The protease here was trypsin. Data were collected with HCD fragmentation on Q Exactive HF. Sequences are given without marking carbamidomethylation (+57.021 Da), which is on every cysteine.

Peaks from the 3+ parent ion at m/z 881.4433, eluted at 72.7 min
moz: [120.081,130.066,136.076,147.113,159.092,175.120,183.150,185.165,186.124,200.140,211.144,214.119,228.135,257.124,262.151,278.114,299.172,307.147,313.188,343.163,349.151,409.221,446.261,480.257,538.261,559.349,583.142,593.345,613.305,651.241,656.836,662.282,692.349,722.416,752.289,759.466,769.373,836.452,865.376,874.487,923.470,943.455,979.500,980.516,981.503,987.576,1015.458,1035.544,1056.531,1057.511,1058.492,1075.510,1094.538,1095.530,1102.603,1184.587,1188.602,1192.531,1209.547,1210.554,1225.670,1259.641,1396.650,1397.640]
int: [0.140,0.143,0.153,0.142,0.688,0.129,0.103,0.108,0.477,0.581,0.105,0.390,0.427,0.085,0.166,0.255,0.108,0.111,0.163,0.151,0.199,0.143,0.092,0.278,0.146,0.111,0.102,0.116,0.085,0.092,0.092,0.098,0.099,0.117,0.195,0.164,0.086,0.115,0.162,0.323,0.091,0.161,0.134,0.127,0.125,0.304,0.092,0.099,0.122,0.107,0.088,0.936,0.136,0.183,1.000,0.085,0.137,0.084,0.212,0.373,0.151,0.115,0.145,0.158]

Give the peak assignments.
immonium Y = 136.076, y1 = 147.113, b2 = 278.114, y2 = 307.147, b3 = 349.151, y9++ = 538.261, y5 = 651.241, y12-H2O++ = 656.836, b6 = 662.282, y6 = 752.289, y7 = 865.376, b9 = 943.455, b10 = 1056.531, y9-H2O = 1057.511, y9-NH3 = 1058.492, y9 = 1075.510, b11 = 1184.587, y10 = 1188.602, y11 = 1259.641

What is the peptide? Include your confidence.
YNAPDTPALLQQAALPLLTNDDCK (almost certain, 99%)

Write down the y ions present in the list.
y1, y2, y5, y6, y7, y9, y10 and y11.

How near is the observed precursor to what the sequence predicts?
We calculate m/z 881.4425, so the error is +0.9 ppm.

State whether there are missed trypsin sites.
Zero.

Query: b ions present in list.
b2, b3, b6, b9, b10 and b11.